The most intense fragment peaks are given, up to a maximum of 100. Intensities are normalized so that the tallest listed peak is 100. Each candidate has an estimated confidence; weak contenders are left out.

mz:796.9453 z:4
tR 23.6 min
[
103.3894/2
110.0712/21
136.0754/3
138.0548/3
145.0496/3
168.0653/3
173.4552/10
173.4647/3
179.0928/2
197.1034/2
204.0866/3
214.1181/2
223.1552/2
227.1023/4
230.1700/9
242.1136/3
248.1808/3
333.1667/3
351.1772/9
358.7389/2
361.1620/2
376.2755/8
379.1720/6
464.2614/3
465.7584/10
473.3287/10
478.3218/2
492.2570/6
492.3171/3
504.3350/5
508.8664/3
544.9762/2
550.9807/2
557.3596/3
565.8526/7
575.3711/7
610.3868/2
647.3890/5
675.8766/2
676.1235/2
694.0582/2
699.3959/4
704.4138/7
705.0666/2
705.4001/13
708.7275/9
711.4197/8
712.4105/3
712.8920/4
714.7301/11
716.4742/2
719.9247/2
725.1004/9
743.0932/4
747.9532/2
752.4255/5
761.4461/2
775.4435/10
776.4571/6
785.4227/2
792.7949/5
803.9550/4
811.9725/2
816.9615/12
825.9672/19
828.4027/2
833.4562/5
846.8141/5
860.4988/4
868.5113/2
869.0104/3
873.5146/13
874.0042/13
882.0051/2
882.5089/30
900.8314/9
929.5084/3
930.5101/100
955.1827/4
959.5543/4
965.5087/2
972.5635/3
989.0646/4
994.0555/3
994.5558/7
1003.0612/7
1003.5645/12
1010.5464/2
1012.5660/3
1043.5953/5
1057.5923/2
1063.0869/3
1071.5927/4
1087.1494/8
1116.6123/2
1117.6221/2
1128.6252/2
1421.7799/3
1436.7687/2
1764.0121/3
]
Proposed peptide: (+229.16)-EK(+229.16)PGIFYQQTLPGSHIPEEAQK(+229.16) (99%)
PTMs: a TMT 6/10/11-plex tag on the N-terminus, a TMT 6/10/11-plex tag on K2 and a TMT 6/10/11-plex tag on K22 | Formula: C137[13C]12H233N32[15N]3O41 | Monoisotopic mass: 3183.7537 Da | Explained intensity: 61% | Cleavages seen: 17 of 21 | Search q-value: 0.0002 | Source protein: Centrosome-associated protein ALMS1 (ALMS1, Q8TCU4) | Protein positions: 1196-1217 | Protein's organism: Homo sapiens | Neutral mass: 3183.752 Da | Order taken from the database: E1-K2, P3-I5, P12-G13
Annotation:
110.0712: Imm-H
136.0754: Imm-Y
227.1023: int(PE)
230.1700: whole tag
242.1136: int(PGS)
358.7389: b2++
376.2755: y1+
379.1720: int(PGSH)
465.7584: y6++
492.2570: int(PGSHI)
492.3171: b5++
504.3350: y2+
557.3596: y3-H2O+
565.8526: b6++
575.3711: y3+
647.3890: b7++
704.4138: y4+
711.4197: b8++
714.7301: b15+++
716.4742: b2+
752.4255: b16+++
775.4435: b9++
816.9615: b10-H2O++
825.9672: b10++
833.4562: y5+
874.0042: b11-NH3++
882.5089: b11++
930.5101: y6+
959.5543: b13++
994.0555: b14-H2O++
994.5558: b14-NH3++
1003.0612: b14++
1003.5645: b14++ 13C
1043.5953: y7+
1063.0869: b15-NH3++
1071.5927: b15++
1764.0121: b11+

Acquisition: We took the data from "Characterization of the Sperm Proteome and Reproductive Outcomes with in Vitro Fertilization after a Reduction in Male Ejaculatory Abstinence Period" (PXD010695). The biological material was derived from Homo sapiens. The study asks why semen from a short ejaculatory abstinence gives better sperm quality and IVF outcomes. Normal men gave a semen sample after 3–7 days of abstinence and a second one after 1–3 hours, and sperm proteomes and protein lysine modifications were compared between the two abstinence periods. Recorded for this sample: material: sperm from semen; clinical group: normal. Proteins were subjected to digestion with trypsin. For these measurements the instrument was Orbitrap Fusion and fragmentation was done by HCD.